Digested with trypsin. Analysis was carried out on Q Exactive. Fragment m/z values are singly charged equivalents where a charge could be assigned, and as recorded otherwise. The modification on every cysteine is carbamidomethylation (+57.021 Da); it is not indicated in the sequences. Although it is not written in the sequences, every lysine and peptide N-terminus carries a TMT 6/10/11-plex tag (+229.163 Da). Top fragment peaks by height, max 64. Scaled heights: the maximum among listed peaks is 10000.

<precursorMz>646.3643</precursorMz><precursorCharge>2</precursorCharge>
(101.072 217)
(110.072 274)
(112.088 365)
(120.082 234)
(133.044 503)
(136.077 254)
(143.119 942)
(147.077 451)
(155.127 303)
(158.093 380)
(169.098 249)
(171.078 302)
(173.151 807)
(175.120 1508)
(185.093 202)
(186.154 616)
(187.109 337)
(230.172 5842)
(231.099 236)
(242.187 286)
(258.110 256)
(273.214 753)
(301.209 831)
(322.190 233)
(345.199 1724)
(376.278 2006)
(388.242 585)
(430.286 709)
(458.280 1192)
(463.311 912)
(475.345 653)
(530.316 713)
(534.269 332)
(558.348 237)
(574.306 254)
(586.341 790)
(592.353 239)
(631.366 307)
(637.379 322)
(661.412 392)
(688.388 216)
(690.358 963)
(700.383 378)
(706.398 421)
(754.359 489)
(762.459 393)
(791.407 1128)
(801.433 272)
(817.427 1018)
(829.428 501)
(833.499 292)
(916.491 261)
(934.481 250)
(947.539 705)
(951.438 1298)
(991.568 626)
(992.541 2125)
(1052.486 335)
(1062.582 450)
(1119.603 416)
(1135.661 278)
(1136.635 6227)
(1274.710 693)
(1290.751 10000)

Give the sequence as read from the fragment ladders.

The neutral mass calculated from the precursor m/z 646.3643 and charge 2+ is 1290.714 Da.

y-ion ladder, read starting at the C-terminus, from H2O plus a proton (19.018):
y1 376.278: +357.260 = K(+229.16)
y2 463.311: +87.033 = S
y3 592.353: +129.042 = E
y4 706.398: +114.045 = N
y6 947.539: +241.141 = a gap, perhaps L/I + Q
From the end of the y ladder to the whole peptide (MH+): 344.18 = D with the terminal +229.16

In the b series, reading runs from the N-terminus and begins at a proton (1.007):
b1 345.199: +344.192 = D with the terminal +229.16
b2 458.280: +113.081 = L/I
b3 586.341: +128.061 = Q
b4 700.383: +114.042 = N
b5 829.428: +129.045 = E
MH+ - H2O - last b ion: 444.28 = a gap, perhaps K(+229.16) + S

The spectrum matches DLQNESK, whose calculated mass is 1290.719 Da. Caveat: nothing in these steps tells L from I.

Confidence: very high
Labelled peaks: Q immonium = 101.072; whole tag = 230.172; b1 = 345.199; y1 = 376.278; a2 = 430.286; b2 = 458.280; y2 = 463.311; a3 = 558.348; b3 = 586.341; y3 = 592.353; y4-H2O = 688.388; b4 = 700.383; y4 = 706.398; a5 = 801.433; y5-NH3 = 817.427; b5 = 829.428; y6 = 947.539